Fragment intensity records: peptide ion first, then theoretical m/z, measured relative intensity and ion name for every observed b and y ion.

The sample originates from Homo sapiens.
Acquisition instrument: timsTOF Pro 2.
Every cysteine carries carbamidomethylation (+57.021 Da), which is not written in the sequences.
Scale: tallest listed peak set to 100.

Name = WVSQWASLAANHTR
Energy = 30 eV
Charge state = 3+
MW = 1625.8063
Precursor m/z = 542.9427
peak mass Abund Annotation
1 669.343 100 y6
2 869.459 75 y8
3 598.306 49 y5
4 527.268 49 y4
5 671.337 48 y12^2
6 940.496 43 y9
7 782.427 36 y7
8 335.175 28 y6^2
9 413.226 23 y3
10 435.233 22 y8^2
11 501.246 20 b4
12 276.167 20 y2
13 563.791 20 y10^2
14 470.752 19 y9^2
15 687.325 17 b5
16 627.821 14 y11^2
17 286.155 13 b2
18 391.717 13 y7^2
19 720.871 13 y13^2
20 299.656 12 y5^2
21 373.187 12 b3
22 1126.575 10 y10
23 758.362 7 b6
24 845.394 5 b7

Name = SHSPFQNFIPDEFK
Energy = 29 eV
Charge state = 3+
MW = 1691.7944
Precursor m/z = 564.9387
peak mass Abund Annotation
1 312.130 100 b3
2 1009.499 93 y8
3 635.304 92 y5
4 318.155 90 y5^2
5 473.214 88 b8^2
6 423.224 69 y3
7 684.310 65 b6
8 342.659 64 b6^2
9 409.183 63 b4
10 748.388 62 y6
11 294.181 59 y2
12 556.251 57 b5
13 798.353 53 b7
14 945.421 49 b8
15 538.251 43 y4
16 1058.505 40 b9

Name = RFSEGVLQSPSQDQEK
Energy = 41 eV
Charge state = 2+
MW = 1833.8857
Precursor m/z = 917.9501
peak mass Abund Annotation
1 918.416 100 y8
2 519.241 82 y4
3 520.251 61 b4
4 404.214 51 y3
5 1315.649 47 y12
6 831.384 44 y7
7 917.484 43 b8
8 1004.516 42 b9

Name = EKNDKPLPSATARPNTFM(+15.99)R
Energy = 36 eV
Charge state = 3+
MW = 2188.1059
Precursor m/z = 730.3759
peak mass Abund Annotation
1 682.841 100 y12^2
2 487.215 76 b4
3 372.188 65 b3
4 615.310 58 b5
5 1252.653 55 b12
6 825.446 55 b7
7 712.362 54 b6
8 787.909 51 y14^2
9 966.491 51 y17^2
10 851.956 49 y15^2
11 934.487 30 b17^2
12 781.366 16 y6

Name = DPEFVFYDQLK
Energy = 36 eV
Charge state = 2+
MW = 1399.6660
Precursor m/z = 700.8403
peak mass Abund Annotation
1 813.414 100 y6
2 912.483 85 y7
3 666.346 80 y5
4 503.282 79 y4
5 588.266 74 b5
6 489.198 70 b4
7 342.130 68 b3
8 898.398 60 b7
9 735.335 46 b6
10 1059.551 46 y8
11 1141.484 45 b9
12 388.255 44 y3
13 1188.594 39 y9

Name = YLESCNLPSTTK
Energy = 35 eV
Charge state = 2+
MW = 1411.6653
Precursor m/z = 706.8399
peak mass Abund Annotation
1 533.293 100 y5
2 277.155 65 b2
3 767.303 62 b6
4 436.240 48 y4
5 406.197 46 b3
6 760.420 46 y7
7 248.160 31 y2
8 880.387 30 b7
9 1007.483 26 y9
10 493.229 22 b4
11 1136.525 17 y10
12 646.377 15 y6
13 1165.519 14 b10
14 920.451 12 y8

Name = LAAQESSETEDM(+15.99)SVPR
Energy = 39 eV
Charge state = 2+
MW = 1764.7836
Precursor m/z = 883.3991
peak mass Abund Annotation
1 272.172 100 y2
2 605.308 67 y5
3 513.267 54 b5
4 384.224 50 b4
5 256.166 46 b3
6 1166.499 42 y10
7 687.331 41 b7
8 849.377 40 y7
9 1253.531 40 y11
10 720.334 39 y6
11 1046.464 39 b10
12 1494.626 38 b14
13 458.272 37 y4
14 371.240 36 y3
15 1079.467 35 y9
16 816.373 34 b8
17 917.421 34 b9
18 1382.574 17 y12
19 950.425 17 y8
20 600.299 11 b6

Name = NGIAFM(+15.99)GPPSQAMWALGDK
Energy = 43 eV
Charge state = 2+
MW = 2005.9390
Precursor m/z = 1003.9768
peak mass Abund Annotation
1 689.362 100 y6
2 707.318 93 b7
3 319.161 90 y3
4 503.261 84 b5
5 432.245 77 y4
6 285.156 74 b3
7 650.297 60 b6
8 1357.657 57 y13
9 503.282 54 y5
10 356.193 53 b4
11 1318.592 41 b13
12 891.439 39 y8
13 1019.498 37 y9
14 1203.583 31 y11
15 1300.635 28 y12
16 820.402 27 y7
17 1504.671 26 b14
18 1187.551 10 b12

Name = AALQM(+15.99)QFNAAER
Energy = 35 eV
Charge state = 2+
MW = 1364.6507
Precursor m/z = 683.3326
peak mass Abund Annotation
1 560.279 100 y5
2 707.347 83 y6
3 375.199 71 y3
4 256.166 64 b3
5 982.441 63 y8
6 384.224 55 b4
7 446.236 44 y4
8 806.387 42 b7
9 304.162 37 y2
10 659.318 34 b6
11 835.406 31 y7
12 531.260 21 b5
13 1223.584 19 y10
14 1110.500 15 y9